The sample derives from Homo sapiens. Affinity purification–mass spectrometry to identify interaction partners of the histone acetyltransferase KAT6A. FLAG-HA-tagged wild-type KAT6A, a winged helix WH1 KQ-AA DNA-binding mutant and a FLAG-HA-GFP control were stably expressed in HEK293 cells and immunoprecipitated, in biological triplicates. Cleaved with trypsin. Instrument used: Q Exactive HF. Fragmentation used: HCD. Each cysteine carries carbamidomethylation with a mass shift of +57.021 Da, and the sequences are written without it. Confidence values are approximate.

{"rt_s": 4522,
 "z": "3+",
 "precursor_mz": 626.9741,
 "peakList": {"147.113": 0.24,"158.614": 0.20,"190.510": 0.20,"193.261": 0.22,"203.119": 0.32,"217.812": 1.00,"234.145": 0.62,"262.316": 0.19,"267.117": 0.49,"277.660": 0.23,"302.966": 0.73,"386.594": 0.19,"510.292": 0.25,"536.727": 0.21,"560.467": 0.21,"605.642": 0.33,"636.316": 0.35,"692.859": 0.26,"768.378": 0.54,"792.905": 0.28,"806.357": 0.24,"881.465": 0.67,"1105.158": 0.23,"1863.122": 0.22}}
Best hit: M[Oxidation]FAEIMMKIEEYISK [0.99]
Modifications: oxidation on M1 | Monoisotopic mass: 1877.8977 Da | Error: +1.5 ppm | Backbone bonds with an ion: 8 of 14 | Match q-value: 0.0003 | Species: Homo sapiens
Peak annotations: 147.113 y1+ | 234.145 y2+ | 267.117 a2+ | 510.292 y4+ | 605.642 precursor-CH4SO+++ | 636.316 y10++ | 692.859 y11++ | 768.378 y6+ | 792.905 y13++ | 806.357 b7-CH4SO+ | 881.465 y7+